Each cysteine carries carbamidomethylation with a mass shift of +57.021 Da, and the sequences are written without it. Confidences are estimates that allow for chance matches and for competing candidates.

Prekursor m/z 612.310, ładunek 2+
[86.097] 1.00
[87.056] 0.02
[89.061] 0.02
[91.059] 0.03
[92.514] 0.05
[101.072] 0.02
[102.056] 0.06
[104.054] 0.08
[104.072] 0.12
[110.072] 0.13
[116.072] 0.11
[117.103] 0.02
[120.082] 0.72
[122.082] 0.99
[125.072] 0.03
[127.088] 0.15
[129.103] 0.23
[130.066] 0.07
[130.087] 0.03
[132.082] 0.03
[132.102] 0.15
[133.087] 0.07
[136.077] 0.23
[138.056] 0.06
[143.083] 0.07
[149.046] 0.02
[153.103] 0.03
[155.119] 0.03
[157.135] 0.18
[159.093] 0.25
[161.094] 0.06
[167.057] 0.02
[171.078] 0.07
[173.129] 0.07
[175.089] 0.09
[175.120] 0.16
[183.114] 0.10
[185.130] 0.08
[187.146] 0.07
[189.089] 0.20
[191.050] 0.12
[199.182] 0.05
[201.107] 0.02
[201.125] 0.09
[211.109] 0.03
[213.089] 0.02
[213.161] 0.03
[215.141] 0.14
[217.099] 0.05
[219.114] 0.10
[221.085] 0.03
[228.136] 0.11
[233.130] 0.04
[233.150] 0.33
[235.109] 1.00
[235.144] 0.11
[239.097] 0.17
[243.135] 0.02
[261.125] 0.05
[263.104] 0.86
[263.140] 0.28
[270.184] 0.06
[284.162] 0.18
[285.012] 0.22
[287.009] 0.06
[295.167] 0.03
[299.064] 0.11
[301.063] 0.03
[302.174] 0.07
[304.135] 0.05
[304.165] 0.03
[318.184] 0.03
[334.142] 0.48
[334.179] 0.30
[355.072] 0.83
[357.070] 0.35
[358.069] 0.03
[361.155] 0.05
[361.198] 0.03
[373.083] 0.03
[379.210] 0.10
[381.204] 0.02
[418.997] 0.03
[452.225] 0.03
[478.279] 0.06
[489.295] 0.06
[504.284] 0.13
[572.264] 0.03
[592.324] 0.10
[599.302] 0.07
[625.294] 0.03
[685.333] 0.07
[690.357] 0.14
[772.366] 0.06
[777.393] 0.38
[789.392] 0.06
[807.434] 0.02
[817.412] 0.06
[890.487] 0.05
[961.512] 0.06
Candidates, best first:
1. DFAISWSLER (very high, 99%)
Chemical formula: C56H82N14O17; Calculated mass: 1222.5982 Da; Share of listed intensity explained: 38%; Backbone bonds with an ion: 7 of 9; Source protein: Putative hemolectin (A0A4D5RDM6); Taxon: Ixodes scapularis
Ion assignments:
| m/z | ion |
|---|---|
| 86.097 | imm L/I |
| 102.056 | imm E |
| 120.082 | imm F |
| 159.093 | imm W |
| 175.120 | y1 |
| 235.109 | a2 |
| 263.104 | b2 |
| 304.165 | y2 |
| 334.142 | b3 |
| 361.155 | int. SWS |
| 504.284 | y4 |
| 690.357 | y5 |
| 777.393 | y6 |
| 890.487 | y7 |
| 961.512 | y8 |

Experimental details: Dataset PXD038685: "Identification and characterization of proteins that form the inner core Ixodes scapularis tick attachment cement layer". Species in the dataset: Ixodes scapularis and Oryctolagus cuniculus. Sample conditions: extract: urea protein extract, trypsin digest. Proteolysis: trypsin. Run on Q Exactive HF.